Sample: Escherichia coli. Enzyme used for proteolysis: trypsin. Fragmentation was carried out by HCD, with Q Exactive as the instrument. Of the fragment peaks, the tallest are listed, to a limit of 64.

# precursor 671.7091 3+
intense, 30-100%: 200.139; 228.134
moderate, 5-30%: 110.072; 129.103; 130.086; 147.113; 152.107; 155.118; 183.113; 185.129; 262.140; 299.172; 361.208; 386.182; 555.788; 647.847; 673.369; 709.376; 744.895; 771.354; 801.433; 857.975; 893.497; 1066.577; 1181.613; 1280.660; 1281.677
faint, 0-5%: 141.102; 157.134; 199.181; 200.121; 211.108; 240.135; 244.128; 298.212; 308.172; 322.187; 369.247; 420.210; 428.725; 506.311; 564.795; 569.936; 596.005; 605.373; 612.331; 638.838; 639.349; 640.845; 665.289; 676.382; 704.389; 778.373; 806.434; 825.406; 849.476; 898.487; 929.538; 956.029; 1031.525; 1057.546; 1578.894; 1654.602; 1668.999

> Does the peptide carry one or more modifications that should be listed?
Reportable modification: yes; crotonylation on K12.

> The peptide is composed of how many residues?
Number of residues: 18.

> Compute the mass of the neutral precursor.
2012.105 Da, where the mass equals 3 times (m/z − 1.00728).

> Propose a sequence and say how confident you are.
#1 NIAIIAHVDHGK[+68.0262]TTLVDK: confident, 99%

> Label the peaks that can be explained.
200.139 [a_2] | 228.134 [b_2] | 299.172 [b_3] | 893.497 [y_16^2] | 262.140 [y_2] | 709.376 [y_12^2] | 744.895 [y_13^2] | 801.433 [y_14^2] | 110.072 [H immonium] | 185.129 [internal IA] | 129.103 [y_1-H2O] | 1181.613 [y_10] | 130.086 [y_1-NH3] | 361.208 [y_3] | 857.975 [y_15^2] | 1066.577 [y_9] | 147.113 [y_1] | 929.538 [y_8] | 322.187 [internal IAH] | 298.212 [internal IAI] | 157.134 [internal IA-CO] | 211.108 [b_2-NH3] | 676.382 [y_6] | 369.247 [internal AIIA] | 308.172 [internal AHV] | 640.845 [y_11^2] | 244.128 [y_2-H2O]

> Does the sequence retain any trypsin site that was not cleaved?
Zero.

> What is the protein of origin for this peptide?
Large ribosomal subunit assembly factor BipA (bipA, P0A3B3), residues 7 to 24.